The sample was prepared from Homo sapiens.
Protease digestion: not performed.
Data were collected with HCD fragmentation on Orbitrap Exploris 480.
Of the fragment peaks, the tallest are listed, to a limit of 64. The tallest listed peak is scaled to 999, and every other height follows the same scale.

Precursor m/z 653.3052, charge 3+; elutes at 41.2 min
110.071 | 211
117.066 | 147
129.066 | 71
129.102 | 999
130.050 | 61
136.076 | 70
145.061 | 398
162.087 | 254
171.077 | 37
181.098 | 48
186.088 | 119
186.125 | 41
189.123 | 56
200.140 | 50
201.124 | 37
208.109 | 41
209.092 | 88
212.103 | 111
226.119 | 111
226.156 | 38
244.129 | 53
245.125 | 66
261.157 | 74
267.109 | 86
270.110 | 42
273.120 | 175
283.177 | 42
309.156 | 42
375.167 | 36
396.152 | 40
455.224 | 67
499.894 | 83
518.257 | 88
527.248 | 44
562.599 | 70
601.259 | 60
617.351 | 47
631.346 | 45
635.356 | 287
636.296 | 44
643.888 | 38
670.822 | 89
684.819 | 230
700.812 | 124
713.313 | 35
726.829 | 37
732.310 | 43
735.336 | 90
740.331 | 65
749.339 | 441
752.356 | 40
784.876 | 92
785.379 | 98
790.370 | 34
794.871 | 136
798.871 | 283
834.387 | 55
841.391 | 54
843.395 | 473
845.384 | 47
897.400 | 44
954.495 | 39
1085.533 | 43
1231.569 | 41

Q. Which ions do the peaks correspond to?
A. 110.071 is immonium H | 117.066 is a2 | 136.076 is immonium Y | 145.061 is b2 | 189.123 is y2 | 245.125 is a3 | 273.120 is b3 | 309.156 is PPN internal | 375.167 is PNY internal | 396.152 is EEH internal | 455.224 is y4 | 562.599 is y14(3+) | 601.259 is PPNYE internal | 713.313 is y6 | 794.871 is y13(2+) | 834.387 is y14-H2O(2+) | 843.395 is y14(2+) | 954.495 is y8 | 1085.533 is y9

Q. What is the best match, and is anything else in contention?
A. {"SGQPPNYEMLKEEHEVA": "high, 99%"}